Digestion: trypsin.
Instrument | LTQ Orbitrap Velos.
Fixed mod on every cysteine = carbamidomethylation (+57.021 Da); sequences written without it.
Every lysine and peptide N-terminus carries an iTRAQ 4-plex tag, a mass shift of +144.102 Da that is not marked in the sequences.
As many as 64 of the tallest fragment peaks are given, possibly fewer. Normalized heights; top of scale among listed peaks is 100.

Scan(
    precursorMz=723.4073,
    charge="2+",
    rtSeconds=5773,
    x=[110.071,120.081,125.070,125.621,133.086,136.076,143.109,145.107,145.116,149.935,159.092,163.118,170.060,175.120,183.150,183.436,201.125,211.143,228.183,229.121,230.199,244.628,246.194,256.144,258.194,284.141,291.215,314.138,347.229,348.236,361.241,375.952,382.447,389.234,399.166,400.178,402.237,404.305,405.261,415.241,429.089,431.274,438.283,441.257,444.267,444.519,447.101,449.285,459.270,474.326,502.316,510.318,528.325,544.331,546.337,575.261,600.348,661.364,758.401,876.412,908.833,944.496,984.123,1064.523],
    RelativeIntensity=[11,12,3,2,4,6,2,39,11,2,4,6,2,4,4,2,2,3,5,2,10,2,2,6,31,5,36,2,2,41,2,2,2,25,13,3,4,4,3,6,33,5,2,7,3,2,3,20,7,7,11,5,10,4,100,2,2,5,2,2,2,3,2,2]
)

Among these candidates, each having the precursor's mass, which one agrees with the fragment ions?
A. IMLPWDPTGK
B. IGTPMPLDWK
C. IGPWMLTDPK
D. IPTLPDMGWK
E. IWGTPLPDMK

A, IMLPWDPTGK.

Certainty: 0.99
What each peak is: 159.09 -> W immonium | 183.15 -> int(LP-CO) | 211.14 -> int(LP) | 230.20 -> a1+ | 256.14 -> int(PW-CO) | 258.19 -> b1+ | 284.14 -> int(PW) | 291.22 -> y1+ | 348.24 -> y2+ | 361.24 -> a2+ | 389.23 -> b2+ | 399.17 -> int(PWD) | 431.27 -> y3-H2O+ | 449.29 -> y3+ | 474.33 -> a3+ | 502.32 -> b3+ | 528.33 -> y4-H2O+ | 546.34 -> y4+ | 661.36 -> y5+ | 944.50 -> y7+